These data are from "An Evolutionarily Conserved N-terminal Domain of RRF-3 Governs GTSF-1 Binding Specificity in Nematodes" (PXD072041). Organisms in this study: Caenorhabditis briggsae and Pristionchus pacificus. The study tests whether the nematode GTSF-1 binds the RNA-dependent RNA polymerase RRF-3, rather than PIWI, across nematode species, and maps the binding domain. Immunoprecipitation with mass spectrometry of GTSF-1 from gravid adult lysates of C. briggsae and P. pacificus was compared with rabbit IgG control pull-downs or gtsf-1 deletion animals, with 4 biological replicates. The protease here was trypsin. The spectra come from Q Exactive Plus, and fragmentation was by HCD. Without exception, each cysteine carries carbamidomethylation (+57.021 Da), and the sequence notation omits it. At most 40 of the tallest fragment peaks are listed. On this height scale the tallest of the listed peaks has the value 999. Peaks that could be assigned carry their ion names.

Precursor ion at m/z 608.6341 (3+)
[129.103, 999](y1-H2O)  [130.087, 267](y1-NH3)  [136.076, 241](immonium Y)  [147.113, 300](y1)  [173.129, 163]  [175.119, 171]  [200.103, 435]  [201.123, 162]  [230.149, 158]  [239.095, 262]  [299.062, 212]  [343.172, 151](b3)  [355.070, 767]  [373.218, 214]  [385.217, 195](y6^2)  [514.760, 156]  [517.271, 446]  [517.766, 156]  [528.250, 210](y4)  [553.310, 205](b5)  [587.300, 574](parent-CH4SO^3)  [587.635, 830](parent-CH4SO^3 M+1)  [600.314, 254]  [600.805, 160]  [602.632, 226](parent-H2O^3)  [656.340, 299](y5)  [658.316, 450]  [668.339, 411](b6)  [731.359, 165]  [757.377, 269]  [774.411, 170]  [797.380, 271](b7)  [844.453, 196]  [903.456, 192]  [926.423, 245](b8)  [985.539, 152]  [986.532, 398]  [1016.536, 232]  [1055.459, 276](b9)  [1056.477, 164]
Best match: RGEPLDEEEIKAM(+15.99)YK, firm
PTMs: oxidation on M13; Precursor error: +1.8 ppm; Intensity explained: 48%; Backbone bonds with an ion: 9 of 14; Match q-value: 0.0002; Order not fixed by the main ion series: R1-E3, P4-L5, A12-Y14